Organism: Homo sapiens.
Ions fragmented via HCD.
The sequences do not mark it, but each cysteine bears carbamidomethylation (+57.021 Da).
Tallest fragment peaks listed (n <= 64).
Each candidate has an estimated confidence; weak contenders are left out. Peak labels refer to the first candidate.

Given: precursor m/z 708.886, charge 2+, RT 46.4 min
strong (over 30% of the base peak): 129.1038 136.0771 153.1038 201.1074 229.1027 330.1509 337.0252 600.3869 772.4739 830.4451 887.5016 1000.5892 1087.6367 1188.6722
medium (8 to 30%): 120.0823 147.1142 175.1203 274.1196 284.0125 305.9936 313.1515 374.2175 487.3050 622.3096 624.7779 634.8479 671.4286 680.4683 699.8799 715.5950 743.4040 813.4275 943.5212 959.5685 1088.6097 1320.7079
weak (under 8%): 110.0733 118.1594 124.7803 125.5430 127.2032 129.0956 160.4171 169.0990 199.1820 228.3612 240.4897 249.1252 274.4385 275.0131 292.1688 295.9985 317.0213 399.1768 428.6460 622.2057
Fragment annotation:
* 1188.6722 = y11
* 887.5016 = y8
* 201.1074 = a2
* 772.4739 = y7
* 1000.5892 = y9
* 330.1509 = b3
* 229.1027 = b2
* 600.3869 = y5
* 175.1203 = y1
* 699.8799 = parent-H2O^2+
* 671.4286 = y6
* 487.3050 = y4
* 374.2175 = y3
* 399.1768 = b4-H2O
Sequences that fit:
1) PMTSLDTAILAQR: firm
Modified residues: none; Matched intensity: 47%; Bond coverage: 10 of 12; Protein's organism: Homo sapiens; Neutral mass: 1415.757 Da; Residues whose order the peaks leave open: P1-M2, A11-Q12